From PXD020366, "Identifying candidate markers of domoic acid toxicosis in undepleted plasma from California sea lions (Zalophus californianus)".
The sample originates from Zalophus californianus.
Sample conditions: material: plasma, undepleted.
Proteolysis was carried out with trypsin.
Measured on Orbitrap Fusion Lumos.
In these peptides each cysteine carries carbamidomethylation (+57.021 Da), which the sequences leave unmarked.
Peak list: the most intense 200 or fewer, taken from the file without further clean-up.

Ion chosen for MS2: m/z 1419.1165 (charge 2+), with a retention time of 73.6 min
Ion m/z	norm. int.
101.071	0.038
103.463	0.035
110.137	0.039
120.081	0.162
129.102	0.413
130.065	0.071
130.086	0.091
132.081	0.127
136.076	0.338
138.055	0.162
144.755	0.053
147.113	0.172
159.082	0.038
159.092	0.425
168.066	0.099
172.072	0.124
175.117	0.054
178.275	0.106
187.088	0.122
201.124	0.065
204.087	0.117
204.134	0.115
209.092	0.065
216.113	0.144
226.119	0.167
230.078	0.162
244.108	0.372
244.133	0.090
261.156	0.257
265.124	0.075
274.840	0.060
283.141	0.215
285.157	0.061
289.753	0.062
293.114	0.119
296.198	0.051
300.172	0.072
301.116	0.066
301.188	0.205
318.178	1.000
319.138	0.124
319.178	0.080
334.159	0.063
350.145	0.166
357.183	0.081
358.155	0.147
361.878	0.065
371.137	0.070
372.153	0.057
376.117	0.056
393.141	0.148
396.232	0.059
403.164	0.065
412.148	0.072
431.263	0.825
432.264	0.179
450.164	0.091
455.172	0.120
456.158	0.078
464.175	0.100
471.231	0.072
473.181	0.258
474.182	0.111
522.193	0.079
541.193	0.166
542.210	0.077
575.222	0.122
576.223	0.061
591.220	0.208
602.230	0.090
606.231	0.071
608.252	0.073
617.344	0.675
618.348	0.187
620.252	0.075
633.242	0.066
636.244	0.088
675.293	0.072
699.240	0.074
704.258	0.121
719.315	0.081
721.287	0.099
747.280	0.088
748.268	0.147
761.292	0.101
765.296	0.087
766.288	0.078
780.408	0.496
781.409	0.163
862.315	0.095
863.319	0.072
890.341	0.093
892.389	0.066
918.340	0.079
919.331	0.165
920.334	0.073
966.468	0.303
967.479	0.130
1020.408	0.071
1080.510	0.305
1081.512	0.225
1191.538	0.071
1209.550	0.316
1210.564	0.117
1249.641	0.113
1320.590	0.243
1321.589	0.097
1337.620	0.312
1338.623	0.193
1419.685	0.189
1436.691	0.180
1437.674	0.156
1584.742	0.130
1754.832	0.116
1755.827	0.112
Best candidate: GWNDYENGFGNFVQENGEYWLGNK (very high)
PTMs: none
Molecular formula: C129H169N33O41
Calculated monoisotopic mass: 2836.2154 Da
Precursor error: +1.1 ppm
Explained intensity: 67%
Backbone bonds with an ion: 17 of 23
Observed mass: 2836.218 Da
Interpreted peaks:
- 101.071: Q immonium
- 120.081: F immonium
- 129.102: y1-H2O
- 130.086: y1-NH3
- 136.076: Y immonium
- 147.113: y1
- 159.092: W immonium
- 172.072: internal-NG
- 216.113: a2
- 230.078: internal-ND
- 244.108: b2
- 244.133: y2-NH3
- 261.156: y2
- 285.157: internal-LGN
- 293.114: internal-YE
- 300.172: internal-WL
- 301.116: internal-ENG
- 318.178: y3
- 319.138: internal-NGF
- 319.178: y3 isotope
- 358.155: b3
- 372.153: internal-QEN
- 393.141: internal-NDY
- 431.263: y4
- 432.264: y4 isotope
- 455.172: b4-H2O
- 456.158: b4-NH3
- 473.181: b4
- 474.182: b4 isotope
- 608.252: a5
- 617.344: y5
- 618.348: y5 isotope
- 636.244: b5
- 747.280: b6-H2O
- 748.268: b6-NH3
- 765.296: b6
- 780.408: y6
- 781.409: y6 isotope
- 862.315: b7-NH3
- 863.319: b7-NH3 isotope
- 918.340: b8-H2O
- 919.331: b8-NH3
- 920.334: b8-NH3 isotope
- 966.468: y8
- 967.479: y8 isotope
- 1080.510: y9
- 1081.512: y9 isotope
- 1191.538: y10-H2O
- 1209.550: y10
- 1210.564: y10 isotope
- 1320.590: y11-NH3
- 1321.589: y11-NH3 isotope
- 1337.620: y11
- 1338.623: y11 isotope
- 1436.691: y12
- 1754.832: y15
- 1755.827: y15 isotope